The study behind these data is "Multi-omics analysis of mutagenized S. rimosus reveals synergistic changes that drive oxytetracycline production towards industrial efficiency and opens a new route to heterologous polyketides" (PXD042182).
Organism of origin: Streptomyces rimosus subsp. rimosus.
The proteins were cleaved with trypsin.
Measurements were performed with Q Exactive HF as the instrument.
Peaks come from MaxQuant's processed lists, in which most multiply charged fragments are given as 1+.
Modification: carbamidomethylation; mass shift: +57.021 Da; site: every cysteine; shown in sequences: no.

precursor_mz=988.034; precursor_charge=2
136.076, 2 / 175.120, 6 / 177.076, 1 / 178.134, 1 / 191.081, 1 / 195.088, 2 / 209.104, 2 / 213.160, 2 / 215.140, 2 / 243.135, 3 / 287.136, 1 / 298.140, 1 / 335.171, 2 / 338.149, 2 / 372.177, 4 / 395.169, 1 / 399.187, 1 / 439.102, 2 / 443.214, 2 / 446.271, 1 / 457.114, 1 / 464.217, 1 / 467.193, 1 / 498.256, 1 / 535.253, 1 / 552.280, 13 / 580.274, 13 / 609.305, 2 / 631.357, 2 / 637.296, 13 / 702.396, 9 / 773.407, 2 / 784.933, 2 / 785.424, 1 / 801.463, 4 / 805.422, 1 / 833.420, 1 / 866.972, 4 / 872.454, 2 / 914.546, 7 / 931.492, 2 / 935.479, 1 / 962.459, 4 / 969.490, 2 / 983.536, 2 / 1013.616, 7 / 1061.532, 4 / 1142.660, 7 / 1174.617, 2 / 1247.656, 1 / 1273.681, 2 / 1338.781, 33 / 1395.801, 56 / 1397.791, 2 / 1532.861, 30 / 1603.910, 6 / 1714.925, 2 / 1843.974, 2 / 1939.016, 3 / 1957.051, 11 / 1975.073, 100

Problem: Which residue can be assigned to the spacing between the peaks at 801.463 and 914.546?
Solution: Gap 113.083: leucine or isoleucine (L/I), residue mass 113.084.

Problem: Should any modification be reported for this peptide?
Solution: No reportable modification.

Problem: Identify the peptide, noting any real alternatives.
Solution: IEEAHGPVEVLVANAGITR 0.99

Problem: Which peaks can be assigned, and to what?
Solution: {"175.120": "y1", "446.271": "y4", "631.357": "y6", "702.396": "y7", "801.463": "y8", "914.546": "y9", "1013.616": "y10", "1142.660": "y11", "1338.781": "y13", "1395.801": "y14", "1532.861": "y15", "1603.910": "y16", "866.972": "y17++", "931.492": "y18++", "243.135": "b2", "372.177": "b3", "443.214": "b4", "580.274": "b5", "637.296": "b6", "833.420": "b8", "962.459": "b9", "1061.532": "b10", "1174.617": "b11", "1273.681": "b12", "1714.925": "y17-H2O", "1843.974": "y18-H2O", "215.140": "a2", "552.280": "a5", "609.305": "a6", "805.422": "a8", "1975.073": "p", "195.088": "internal HG", "209.104": "internal AH", "213.160": "internal VL", "338.149": "internal EAH", "395.169": "internal EAHG", "467.193": "internal EEAH"}

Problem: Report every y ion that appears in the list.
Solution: y1, y4, y6, y7, y8, y9, y10, y11, y13, y14, y15, y16, y17 and y18.